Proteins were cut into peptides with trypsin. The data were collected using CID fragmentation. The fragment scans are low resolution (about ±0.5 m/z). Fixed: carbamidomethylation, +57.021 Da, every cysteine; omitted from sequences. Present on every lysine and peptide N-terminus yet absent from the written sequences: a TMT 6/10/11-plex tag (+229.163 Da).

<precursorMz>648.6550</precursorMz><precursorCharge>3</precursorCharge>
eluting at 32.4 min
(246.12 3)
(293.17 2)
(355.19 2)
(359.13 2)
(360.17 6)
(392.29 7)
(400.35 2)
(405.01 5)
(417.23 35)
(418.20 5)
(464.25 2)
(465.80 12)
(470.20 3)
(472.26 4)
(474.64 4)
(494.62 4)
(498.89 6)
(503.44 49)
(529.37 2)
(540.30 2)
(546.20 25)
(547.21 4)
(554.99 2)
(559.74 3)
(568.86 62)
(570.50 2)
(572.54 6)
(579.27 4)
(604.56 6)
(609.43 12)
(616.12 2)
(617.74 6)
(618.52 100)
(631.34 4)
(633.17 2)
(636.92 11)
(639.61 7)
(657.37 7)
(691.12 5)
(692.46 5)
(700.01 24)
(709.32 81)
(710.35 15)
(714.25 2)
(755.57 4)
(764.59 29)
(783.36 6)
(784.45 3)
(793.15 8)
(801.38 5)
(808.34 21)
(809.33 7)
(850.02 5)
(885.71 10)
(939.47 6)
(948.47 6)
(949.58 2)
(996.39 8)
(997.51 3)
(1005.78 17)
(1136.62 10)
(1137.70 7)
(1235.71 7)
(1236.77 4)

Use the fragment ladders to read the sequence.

Charge 3+ and m/z 648.6550 put the neutral mass of the precursor at 1942.943 Da.

Starting from water plus a proton (19.018), the y series reads from the C-terminus:
y2 246.12: +227.10 = a gap, perhaps A + R, or L/I + N, or Q + V
y3 360.17: +114.05 = N
y4 417.23: +57.06 = G
y5 546.20: +128.97 = E
y6 709.32: +163.12 = Y
y7 808.34: +99.02 = V
y8 939.47: +131.13 = M
y9 996.39: +56.92 = G
Difference between MH+ and the last y ion: 947.56 = residues not identified by this step

b series (read from the N-terminus; start 1.007, a proton):
b1 359.13: +358.12 = E with the terminal +229.16
b2 472.26: +113.13 = L/I
b3 529.37: +57.11 = G
b4 657.37: +128.00 = Q
b5 714.25: +56.88 = G
b6 801.38: +87.13 = S
b7 948.47: +147.09 = F
b8 1005.78: +57.31 = G
b9 1136.62: +130.84 = M
b10 1235.71: +99.09 = V

Combined: ELGQGSFGMVYEGN<gap 227.10>. These steps give only the mass of each gap. I and L are not distinguished.

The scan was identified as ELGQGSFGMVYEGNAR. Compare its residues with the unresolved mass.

227.10: AR, 227.138 by calculation
The whole peptide comes to 1942.941 Da, against 1942.943 measured.

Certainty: 99%
Peak assignments: 246.12: y2+ | 359.13: b1+ | 360.17: y3+ | 417.23: y4+ | 418.20: y4+ M+1 | 470.20: y8++ | 472.26: b2+ | 498.89: y9++ | 503.44: b8++ | 529.37: b3+ | 546.20: y5+ | 547.21: y5+ M+1 | 568.86: b9++ | 572.54: y10++ | 609.43: b10-H2O++ | 618.52: b10++ | 657.37: b4+ | 700.01: b11++ | 709.32: y6+ | 710.35: y6+ M+1 | 714.25: b5+ | 764.59: b12++ | 783.36: b6-H2O+ | 784.45: b6-H2O+ M+1 | 801.38: b6+ | 808.34: y7+ | 809.33: y7+ M+1 | 850.02: b14++ | 885.71: b15++ | 939.47: y8+ | 948.47: b7+ | 949.58: b7+ M+1 | 996.39: y9+ | 997.51: y9+ M+1 | 1005.78: b8+ | 1136.62: b9+ | 1137.70: b9+ M+1 | 1235.71: b10+ | 1236.77: b10+ M+1